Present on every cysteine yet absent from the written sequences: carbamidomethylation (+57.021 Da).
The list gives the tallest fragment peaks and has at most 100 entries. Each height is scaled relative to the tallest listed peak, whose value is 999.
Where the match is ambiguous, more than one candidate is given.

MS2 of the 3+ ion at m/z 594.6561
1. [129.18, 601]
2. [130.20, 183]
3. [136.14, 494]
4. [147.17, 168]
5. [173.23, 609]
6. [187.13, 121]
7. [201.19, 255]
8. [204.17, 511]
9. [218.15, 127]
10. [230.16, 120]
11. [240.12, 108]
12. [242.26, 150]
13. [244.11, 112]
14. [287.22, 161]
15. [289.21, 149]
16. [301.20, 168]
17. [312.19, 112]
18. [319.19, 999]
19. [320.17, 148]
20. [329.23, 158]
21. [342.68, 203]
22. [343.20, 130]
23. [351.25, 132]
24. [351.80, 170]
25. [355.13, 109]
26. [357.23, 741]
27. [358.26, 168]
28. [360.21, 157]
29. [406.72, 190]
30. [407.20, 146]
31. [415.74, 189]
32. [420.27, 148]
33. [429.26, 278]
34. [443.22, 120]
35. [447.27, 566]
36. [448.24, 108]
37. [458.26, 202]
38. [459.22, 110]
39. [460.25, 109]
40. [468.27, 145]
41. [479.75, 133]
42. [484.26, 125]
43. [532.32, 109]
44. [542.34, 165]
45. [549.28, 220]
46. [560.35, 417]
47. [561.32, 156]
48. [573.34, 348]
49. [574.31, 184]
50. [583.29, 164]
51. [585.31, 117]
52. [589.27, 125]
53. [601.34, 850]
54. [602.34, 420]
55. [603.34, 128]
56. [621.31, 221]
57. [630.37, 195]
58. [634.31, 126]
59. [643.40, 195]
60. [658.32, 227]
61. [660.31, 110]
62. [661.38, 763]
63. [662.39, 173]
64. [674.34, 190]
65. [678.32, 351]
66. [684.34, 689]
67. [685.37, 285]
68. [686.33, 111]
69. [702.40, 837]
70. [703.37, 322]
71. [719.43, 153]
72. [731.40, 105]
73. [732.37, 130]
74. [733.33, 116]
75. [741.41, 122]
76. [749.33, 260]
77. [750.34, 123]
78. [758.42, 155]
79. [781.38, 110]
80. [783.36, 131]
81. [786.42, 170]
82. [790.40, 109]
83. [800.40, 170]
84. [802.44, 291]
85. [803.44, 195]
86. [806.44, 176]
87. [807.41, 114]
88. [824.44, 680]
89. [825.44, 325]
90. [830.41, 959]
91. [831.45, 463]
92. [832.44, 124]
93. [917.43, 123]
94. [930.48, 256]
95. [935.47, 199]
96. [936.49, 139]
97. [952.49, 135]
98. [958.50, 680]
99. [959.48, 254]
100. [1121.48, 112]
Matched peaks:
y1	147.17
y2	204.17
y3	319.19
y4	447.27
y5	560.35
y6	661.38
y7	824.44
y8	952.49
b2	201.19
b3	357.23
b5	601.34
b6	702.40
b6^2	351.80
b7	830.41
b7^2	415.74
b8	958.50
b8^2	479.75
b9	1121.48
b12^2	732.37
y1-H2O	129.18
y2-NH3	187.13
y4-H2O	429.26
y5-H2O	542.34
y6-H2O	643.40
b5-H2O	583.29
b6-H2O	684.34
a2	173.23
a3	329.23
y3-H2O or b5^2	301.20
immonium Y	136.14
b3 iso1	358.26
y4 iso1	448.24
b5 iso1	602.34
y6 iso1	662.39
b6 iso1	703.37
y7 iso1	825.44
b7 iso1	831.45
b8 iso1	959.48
Match: TVRPFTQQYTLKN[Deamidated]GK
Confidence: almost certain, 99%
Alternatives: none
Calculated monoisotopic mass: 1780.9472 Da; Precursor mass error: -0.4 ppm; Share of listed intensity explained: 60%; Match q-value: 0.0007; Protein: Adenosylhomocysteinase (ahcY, Q111K6); Position in protein: 321-335; Observed mass: 1780.946 Da; Residues whose order the peaks leave open: T1-V2, P4-F5

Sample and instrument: Sampled organism(s): Trichodesmium erythraeum IMS101. The sample: strain: IMS101. Protease: trypsin. Instrument for these spectra: Orbitrap Fusion. Fragment masses are of low resolution, good to about 0.5 m/z.